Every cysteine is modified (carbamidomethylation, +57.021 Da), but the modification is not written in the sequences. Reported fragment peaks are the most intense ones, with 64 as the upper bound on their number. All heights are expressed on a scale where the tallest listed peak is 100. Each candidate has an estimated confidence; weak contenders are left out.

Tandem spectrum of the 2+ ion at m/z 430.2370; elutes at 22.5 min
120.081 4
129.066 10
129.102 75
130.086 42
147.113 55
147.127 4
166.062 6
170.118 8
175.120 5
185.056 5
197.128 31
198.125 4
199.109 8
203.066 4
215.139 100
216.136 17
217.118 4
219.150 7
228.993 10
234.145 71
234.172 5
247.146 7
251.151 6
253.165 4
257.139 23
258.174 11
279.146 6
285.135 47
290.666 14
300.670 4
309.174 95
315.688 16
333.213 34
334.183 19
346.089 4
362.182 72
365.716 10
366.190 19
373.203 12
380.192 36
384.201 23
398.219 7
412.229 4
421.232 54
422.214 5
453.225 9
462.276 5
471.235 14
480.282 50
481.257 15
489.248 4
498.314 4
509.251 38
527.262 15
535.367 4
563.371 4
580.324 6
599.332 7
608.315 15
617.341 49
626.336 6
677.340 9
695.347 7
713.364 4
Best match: EIHFVSK [99%]
Elemental formula: C40H62N10O11
Error: -0.6 ppm
Intensity explained: 79%
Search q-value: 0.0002
Stretches of unproven order: none
Explained peaks:
* 147.113 = y1
* 234.145 = y2
* 333.213 = y3
* 480.282 = y4
* 617.341 = y5
* 309.174 = y5^2
* 365.716 = y6^2
* 380.192 = b3
* 527.262 = b4
* 626.336 = b5
* 713.364 = b6
* 129.102 = y1-H2O
* 130.086 = y1-NH3
* 216.136 = y2-H2O
* 217.118 = y2-NH3
* 462.276 = y4-H2O
* 599.332 = y5-H2O
* 362.182 = b3-H2O
* 509.251 = b4-H2O
* 608.315 = b5-H2O
* 695.347 = b6-H2O
* 215.139 = a2
* 421.232 = precursor-H2O^2
* 219.150 = internal FV-CO
* 247.146 = internal FV
* 251.151 = internal IH
* 257.139 = internal HF-CO
* 285.135 = internal HF
* 384.201 = internal HFV
* 398.219 = internal IHF
* 471.235 = internal HFVS
* 120.081 = immonium F

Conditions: Recorded for this sample: organism: Metallosphaera javensis; material: whole cells; treatment: none (host monoculture). enzyme=trypsin. Instrument and fragmentation method: Orbitrap Exploris 480, HCD.